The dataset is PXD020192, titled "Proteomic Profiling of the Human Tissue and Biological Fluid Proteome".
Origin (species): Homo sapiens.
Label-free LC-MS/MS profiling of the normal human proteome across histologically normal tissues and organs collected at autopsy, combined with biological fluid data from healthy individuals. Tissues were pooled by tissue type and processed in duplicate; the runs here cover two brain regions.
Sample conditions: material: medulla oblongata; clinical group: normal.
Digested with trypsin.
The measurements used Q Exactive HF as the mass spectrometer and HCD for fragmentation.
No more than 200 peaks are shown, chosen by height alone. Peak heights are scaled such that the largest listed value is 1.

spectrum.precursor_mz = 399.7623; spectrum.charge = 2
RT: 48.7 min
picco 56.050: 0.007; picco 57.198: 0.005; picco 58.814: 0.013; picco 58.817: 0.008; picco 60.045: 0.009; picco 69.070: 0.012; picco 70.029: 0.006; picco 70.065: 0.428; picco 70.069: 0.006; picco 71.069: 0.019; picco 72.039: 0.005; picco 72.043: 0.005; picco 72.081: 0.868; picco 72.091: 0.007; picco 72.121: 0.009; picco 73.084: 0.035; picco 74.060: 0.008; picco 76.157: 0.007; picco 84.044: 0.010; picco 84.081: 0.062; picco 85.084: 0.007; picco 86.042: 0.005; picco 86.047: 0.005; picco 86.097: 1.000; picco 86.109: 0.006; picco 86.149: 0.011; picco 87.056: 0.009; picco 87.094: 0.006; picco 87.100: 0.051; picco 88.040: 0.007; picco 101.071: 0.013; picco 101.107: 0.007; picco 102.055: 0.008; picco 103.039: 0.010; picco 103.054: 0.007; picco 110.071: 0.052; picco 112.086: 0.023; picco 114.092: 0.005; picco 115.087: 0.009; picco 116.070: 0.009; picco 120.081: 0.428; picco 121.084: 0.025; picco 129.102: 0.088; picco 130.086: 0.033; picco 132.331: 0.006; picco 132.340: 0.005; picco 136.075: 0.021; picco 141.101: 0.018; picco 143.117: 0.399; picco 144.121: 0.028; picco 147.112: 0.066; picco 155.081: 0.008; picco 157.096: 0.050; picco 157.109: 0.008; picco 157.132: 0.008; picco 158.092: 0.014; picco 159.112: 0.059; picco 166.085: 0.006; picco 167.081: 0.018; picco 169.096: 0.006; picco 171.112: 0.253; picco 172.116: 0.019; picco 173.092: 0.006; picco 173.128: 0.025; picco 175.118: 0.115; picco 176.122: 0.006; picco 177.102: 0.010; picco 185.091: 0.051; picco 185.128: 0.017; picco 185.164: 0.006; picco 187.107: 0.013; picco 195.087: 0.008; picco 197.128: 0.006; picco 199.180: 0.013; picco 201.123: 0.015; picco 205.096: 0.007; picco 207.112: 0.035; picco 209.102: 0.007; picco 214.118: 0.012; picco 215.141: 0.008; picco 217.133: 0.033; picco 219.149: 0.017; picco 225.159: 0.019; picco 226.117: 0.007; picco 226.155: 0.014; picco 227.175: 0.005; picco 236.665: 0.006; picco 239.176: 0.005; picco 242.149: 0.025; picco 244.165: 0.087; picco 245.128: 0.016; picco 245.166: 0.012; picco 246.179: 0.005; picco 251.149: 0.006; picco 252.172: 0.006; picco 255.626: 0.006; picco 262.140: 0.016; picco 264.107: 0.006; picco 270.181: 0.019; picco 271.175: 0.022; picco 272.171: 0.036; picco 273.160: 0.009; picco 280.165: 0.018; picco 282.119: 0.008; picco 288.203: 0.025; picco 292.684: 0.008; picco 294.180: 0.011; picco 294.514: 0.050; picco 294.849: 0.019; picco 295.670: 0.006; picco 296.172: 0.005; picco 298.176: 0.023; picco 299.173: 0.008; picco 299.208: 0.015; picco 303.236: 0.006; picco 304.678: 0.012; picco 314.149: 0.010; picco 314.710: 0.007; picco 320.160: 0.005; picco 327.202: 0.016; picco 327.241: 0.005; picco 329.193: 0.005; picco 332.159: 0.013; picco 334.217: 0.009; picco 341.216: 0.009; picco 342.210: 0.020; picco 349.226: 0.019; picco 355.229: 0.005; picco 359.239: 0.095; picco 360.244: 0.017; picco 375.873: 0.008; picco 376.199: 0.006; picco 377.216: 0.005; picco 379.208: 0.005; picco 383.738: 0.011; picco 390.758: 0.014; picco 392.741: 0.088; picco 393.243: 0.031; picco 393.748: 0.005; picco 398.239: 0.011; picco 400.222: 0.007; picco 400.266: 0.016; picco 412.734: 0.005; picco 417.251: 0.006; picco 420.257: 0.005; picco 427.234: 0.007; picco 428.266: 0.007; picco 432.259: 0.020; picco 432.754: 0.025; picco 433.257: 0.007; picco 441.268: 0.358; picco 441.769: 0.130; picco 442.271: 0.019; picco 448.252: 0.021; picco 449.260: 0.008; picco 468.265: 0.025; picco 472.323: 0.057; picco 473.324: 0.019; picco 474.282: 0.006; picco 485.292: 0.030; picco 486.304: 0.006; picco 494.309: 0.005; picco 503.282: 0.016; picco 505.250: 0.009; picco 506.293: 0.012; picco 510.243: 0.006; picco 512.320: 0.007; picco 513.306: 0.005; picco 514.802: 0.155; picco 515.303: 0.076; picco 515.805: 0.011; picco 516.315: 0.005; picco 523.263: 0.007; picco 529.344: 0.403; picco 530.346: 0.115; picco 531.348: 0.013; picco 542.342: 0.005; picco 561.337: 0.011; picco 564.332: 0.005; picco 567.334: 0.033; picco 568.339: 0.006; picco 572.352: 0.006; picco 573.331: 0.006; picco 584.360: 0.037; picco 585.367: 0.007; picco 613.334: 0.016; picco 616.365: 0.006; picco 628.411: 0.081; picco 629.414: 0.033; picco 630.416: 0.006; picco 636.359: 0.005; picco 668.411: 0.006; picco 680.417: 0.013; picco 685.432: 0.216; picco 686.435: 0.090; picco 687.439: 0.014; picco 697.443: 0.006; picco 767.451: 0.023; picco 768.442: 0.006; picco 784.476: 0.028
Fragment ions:
- y1, 175.118
- y2, 288.203
- y3, 359.239
- y4, 472.323
- y4++, 236.665
- y5, 529.344
- y6, 628.411
- y6++, 314.710
- y7, 685.432
- b2, 171.112
- b3, 270.181
- b4, 327.202
- y1-H2O, 157.109
- y1-NH3, 158.092
- y2-NH3, 271.175
- y3-NH3, 342.210
- y5-NH3, 512.320
- y7-NH3, 668.411
- b3-H2O, 252.172
- a2, 143.117
- a4, 299.208
- prec-H2O++, 390.758
- int. GV-CO, 129.102
- int. GV, 157.096
- int. IA-CO, 157.132
- int. IA, 185.128
- int. GVG, 214.118
- int. GIA, 242.149
- int. VGIA, 341.216
- imm(V), 72.081
- imm(L/I), 86.097
- imm(R-NH3), 112.086
- imm(V) M+1, 73.084
- a2 M+1, 144.121
- b2 M+1, 172.116
- y1 M+1, 176.122
- y3 M+1, 360.244
- y4 M+1, 473.324
- y5 M+1, 530.346
- y5 M+2, 531.348
- y6 M+1, 629.414
- y6 M+2, 630.416
- y7 M+1, 686.435
- y7 M+2, 687.439
ID: LGVGIALR - 0.99
Formula: C36H67N11O9
Calculated mass: 797.5123 Da
Matched intensity: 54%
Bonds covered: 7 of 7
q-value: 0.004
Protein: Fatty acid-binding protein 5 (FABP5, Q01469)
Protein positions: 26-33
Measured neutral mass: 797.510 Da
Stretches of unproven order: none